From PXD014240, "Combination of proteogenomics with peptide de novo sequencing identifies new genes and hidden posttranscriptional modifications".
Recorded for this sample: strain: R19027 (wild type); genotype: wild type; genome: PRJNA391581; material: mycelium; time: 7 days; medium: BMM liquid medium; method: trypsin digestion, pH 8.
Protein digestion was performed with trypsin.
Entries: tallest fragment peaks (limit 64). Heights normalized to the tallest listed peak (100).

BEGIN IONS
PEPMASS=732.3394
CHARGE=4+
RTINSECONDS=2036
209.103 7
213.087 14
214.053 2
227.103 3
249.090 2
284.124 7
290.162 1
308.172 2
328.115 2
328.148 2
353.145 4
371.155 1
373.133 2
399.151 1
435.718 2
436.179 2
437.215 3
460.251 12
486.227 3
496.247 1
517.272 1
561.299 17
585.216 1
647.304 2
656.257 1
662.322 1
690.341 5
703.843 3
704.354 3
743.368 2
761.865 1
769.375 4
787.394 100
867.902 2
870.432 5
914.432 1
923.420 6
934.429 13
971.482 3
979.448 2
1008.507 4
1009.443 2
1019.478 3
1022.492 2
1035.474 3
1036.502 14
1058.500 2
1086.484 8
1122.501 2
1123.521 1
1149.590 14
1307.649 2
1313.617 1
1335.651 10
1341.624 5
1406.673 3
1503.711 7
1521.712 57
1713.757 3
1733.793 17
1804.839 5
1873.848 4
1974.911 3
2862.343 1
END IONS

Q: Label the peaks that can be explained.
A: 209.103 b2; 213.087 int DP; 227.103 int PE; 249.090 int TM(+15.99); 284.124 int ADP; 290.162 b3-H2O; 308.172 b3; 328.115 int DPD; 328.148 int PET; 371.155 int PDAS; 373.133 int GEAD; 399.151 int ADPD; 437.215 b4; 460.251 y4; 561.299 y5; 662.322 b6-H2O; 690.341 y6; 703.843 b13^2; 769.375 y7-H2O; 787.394 y7; 870.432 y8-CH4SO; 923.420 b8; 934.429 y8; 971.482 y9-CH4SO; 1008.507 a9; 1019.478 b9-NH3; 1035.474 y9; 1036.502 b9; 1122.501 y10; 1149.590 b10; 1307.649 a12; 1335.651 b12; 1341.624 y13-CH4SO; 1503.711 b14-H2O; 1521.712 b14; 1713.757 y17-CH4SO; 1733.793 b16; 1804.839 b17; 1873.848 b18-H2O; 1974.911 b19-H2O

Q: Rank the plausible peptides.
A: {"HAVEKDNEILGEADPDASTM(+15.99)PETPSTR": 0.99}

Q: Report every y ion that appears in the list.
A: y4, y5, y6, y7, y8, y9 and y10.